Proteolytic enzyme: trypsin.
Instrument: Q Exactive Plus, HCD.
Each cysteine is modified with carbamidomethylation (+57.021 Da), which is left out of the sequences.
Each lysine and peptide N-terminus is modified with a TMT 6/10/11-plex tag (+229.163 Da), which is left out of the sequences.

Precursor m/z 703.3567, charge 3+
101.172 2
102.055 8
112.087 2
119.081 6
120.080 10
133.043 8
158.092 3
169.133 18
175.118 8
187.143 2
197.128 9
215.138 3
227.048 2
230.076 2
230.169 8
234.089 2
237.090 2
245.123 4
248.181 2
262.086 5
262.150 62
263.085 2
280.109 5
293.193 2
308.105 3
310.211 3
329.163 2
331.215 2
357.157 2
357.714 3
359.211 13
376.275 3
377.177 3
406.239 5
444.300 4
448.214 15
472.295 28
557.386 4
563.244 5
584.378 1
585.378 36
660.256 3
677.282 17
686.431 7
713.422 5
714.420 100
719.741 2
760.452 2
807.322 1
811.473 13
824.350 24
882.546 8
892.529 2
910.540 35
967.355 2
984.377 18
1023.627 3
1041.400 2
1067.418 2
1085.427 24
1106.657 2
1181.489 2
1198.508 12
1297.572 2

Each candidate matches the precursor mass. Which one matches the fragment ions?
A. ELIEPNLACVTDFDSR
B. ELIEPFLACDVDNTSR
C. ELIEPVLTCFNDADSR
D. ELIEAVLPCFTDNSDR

Choose C, ELIEPVLTCFNDADSR. Matched b and y ion counts: 9 for A, 8 for B, 18 for C and 6 for D.

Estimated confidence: high, 99%
What each peak is:
102.06 immonium E
112.09 immonium R-NH3
120.08 immonium F
133.04 immonium C(cam)
158.09 y1-NH3
169.13 int(PV-CO)
175.12 y1
187.14 int(LT-CO)
197.13 int(PV)
215.14 int(LT)
230.08 int(ND)
230.17 whole tag
234.09 int(TC-CO)
245.12 y2-NH3
262.09 int(TC)
262.15 y2
280.11 int(CF-CO)
308.11 int(CF)
310.21 int(PVL)
331.22 a1
359.21 b1
377.18 y3
444.30 a2
448.21 y4
472.30 b2
557.39 a3
563.24 y5
585.38 b3
660.26 y6-NH3
677.28 y6
714.42 b4
807.32 y7-NH3
811.47 b5
824.35 y7
882.55 a6
892.53 b6-H2O
910.54 b6
967.36 y8-NH3
984.38 y8
1023.63 b7
1067.42 y9-H2O
1085.43 y9
1106.66 b8-H2O
1181.49 y10-NH3
1198.51 y10
1297.57 y11